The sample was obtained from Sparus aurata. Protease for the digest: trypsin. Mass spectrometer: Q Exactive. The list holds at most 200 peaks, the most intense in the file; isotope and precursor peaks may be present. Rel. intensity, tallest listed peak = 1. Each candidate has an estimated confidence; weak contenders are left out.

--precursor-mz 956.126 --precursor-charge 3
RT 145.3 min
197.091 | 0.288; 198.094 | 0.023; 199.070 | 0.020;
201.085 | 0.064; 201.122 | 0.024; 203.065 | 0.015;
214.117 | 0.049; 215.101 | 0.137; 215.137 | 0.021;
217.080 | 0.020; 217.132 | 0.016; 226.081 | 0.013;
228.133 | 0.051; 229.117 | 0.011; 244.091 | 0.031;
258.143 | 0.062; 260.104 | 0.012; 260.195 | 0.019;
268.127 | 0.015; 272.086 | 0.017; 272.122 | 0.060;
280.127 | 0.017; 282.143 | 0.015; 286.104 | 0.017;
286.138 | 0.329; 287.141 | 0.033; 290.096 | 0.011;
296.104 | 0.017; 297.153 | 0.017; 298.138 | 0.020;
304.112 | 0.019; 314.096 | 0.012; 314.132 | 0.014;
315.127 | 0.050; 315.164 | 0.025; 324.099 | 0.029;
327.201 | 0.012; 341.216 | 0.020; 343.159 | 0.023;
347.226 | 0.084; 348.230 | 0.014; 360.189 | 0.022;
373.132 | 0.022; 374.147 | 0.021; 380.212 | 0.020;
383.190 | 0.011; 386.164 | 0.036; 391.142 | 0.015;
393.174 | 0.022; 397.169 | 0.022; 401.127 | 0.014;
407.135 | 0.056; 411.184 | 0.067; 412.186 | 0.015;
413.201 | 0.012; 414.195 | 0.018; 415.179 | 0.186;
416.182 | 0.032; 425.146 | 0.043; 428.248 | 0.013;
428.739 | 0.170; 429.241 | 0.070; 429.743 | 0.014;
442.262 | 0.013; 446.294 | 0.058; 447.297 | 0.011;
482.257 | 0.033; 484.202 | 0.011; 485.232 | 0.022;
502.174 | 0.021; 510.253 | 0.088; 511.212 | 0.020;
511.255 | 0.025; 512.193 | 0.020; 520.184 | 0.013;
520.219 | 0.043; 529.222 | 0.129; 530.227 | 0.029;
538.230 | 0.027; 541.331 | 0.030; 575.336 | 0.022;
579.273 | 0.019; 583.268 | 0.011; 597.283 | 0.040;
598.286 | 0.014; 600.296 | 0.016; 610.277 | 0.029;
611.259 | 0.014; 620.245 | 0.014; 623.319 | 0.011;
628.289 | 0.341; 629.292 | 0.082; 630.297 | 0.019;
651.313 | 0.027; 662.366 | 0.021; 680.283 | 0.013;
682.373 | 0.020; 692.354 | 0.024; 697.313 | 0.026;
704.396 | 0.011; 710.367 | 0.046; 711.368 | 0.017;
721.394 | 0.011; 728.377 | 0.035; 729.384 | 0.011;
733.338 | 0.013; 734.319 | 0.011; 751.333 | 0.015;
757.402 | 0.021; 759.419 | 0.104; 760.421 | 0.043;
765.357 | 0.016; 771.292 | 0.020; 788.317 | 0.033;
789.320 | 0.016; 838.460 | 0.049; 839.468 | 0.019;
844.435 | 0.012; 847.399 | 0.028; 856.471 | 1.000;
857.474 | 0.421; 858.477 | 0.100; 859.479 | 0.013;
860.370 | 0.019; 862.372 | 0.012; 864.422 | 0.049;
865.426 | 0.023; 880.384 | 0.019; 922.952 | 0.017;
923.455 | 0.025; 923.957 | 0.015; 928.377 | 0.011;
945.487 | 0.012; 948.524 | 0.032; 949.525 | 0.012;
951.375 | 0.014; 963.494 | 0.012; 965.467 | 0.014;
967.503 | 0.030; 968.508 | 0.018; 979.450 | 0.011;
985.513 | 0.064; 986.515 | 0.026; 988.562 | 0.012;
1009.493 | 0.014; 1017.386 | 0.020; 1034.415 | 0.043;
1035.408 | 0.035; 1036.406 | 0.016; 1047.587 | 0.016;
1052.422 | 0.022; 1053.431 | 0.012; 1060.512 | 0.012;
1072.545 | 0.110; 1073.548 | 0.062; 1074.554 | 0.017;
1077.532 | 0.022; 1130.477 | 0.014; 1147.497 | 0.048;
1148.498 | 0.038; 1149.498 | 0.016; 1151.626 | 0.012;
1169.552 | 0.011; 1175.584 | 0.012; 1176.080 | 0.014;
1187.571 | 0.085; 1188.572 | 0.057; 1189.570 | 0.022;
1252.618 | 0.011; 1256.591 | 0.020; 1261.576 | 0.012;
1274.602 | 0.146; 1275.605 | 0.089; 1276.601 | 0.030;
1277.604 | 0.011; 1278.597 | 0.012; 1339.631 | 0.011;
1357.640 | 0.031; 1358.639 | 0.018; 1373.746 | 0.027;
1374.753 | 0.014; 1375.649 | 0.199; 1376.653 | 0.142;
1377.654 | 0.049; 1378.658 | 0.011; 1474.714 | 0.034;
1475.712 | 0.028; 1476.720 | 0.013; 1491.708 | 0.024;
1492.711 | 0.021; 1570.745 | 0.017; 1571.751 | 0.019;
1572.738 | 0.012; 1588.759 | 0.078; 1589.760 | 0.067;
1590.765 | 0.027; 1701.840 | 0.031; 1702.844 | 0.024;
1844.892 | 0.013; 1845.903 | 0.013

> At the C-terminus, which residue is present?
K, that is, lysine.

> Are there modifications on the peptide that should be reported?
Yes: acetylation on the N-terminus and carbamidomethylation on C7.

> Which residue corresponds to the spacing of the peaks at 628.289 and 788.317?
The match is cysteine (C) with carbamidomethylation: gap 160.028, residue mass 160.031.

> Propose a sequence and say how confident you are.
- [Acetyl]-TAAENVC[Carbamidomethyl]YTLINVTSDSEPPSEVSLK (confidence 0.99)

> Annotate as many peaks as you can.
b2-H2O	197.091
b2-H2O isotope	198.094
int. SE-H2O	199.070
int. AE	201.085
int. VT	201.122
int. SD	203.065
int. NV	214.117
b2	215.101
y4-NH3^2	215.137
int. SE	217.080
int. EN-H2O	226.081
int. IN	228.133
int. EV	229.117
int. EN	244.091
a3	258.143
int. VC[Carbamidomethyl]	260.104
y2	260.195
b3-H2O	268.127
int. SDS-H2O	272.086
int. AAE	272.122
int. PPS	282.143
int. TSD-H2O	286.104
b3	286.138
b3 isotope	287.141
int. SDS	290.096
int. C[Carbamidomethyl]Y-CO	296.104
int. NVT-H2O	297.153
int. TSD	304.112
int. SEP	314.132
int. AEN	315.127
int. NVT	315.164
int. C[Carbamidomethyl]Y	324.099
int. INV	327.201
int. LIN	341.216
int. ENV	343.159
y3	347.226
y3 isotope	348.230
int. NVC[Carbamidomethyl]	374.147
y7^2	380.212
int. AAEN	386.164
int. TSDS	391.142
b4-H2O	397.169
int. C[Carbamidomethyl]YT-H2O	407.135
int. SEPP	411.184
int. SEPP isotope	412.186
int. PSEV	413.201
int. AENV	414.195
b4	415.179
b4 isotope	416.182
int. C[Carbamidomethyl]YT	425.146
int. INVT	428.248
y8^2	428.739
y8^2 isotope	429.241
y8^2 2nd isotope	429.743
int. TLIN	442.262
y4	446.294
y4 isotope	447.297
int. PPSEV	510.253
b5-H2O	511.212
int. PPSEV isotope	511.255
b5-NH3	512.193
b5	529.222
b5 isotope	530.227
int. C[Carbamidomethyl]YTL	538.230
y5	575.336
int. PPSEVS	597.283
int. PPSEVS isotope	598.286
a6	600.296
b6-H2O	610.277
b6-NH3	611.259
b6	628.289
b6 isotope	629.292
b6 2nd isotope	630.297
y6	662.366
y7	759.419
y7 isotope	760.421
b7-NH3	771.292
b7	788.317
b7 isotope	789.320
y8-H2O	838.460
y8-H2O isotope	839.468
y8	856.471
y8 isotope	857.474
y8 2nd isotope	858.477
y8 3rd isotope	859.479
b8	951.375
y9-H2O	967.503
y9-H2O isotope	968.508
y9	985.513
y9 isotope	986.515
b9-H2O	1034.415
b9	1052.422
b9 isotope	1053.431
y10	1072.545
y10 isotope	1073.548
y10 2nd isotope	1074.554
b10-H2O	1147.497
b10-H2O isotope	1148.498
b10-H2O 2nd isotope	1149.498
y11	1187.571
y11 isotope	1188.572
y11 2nd isotope	1189.570
y12-H2O	1256.591
b11-NH3	1261.576
y12	1274.602
y12 isotope	1275.605
y12 2nd isotope	1276.601
y12 3rd isotope	1277.604
b11	1278.597
y13-H2O	1357.640
y13-H2O isotope	1358.639
y13	1375.649
y13 isotope	1376.653
y13 2nd isotope	1377.654
y13 3rd isotope	1378.658
y14	1474.714
y14 isotope	1475.712
y14 2nd isotope	1476.720
b13	1491.708
b13 isotope	1492.711
y15-H2O	1570.745
y15-H2O isotope	1571.751
y15	1588.759
y15 isotope	1589.760
y15 2nd isotope	1590.765
y16	1701.840
y16 isotope	1702.844
Likely co-fragmented peptide: ILSHEGGVTDIEVLQAALLHDTVEDTDTSPAELEAK (4+), giving y7 757.402, y8 844.435, y9 945.487, b10 1009.493, y10 1060.512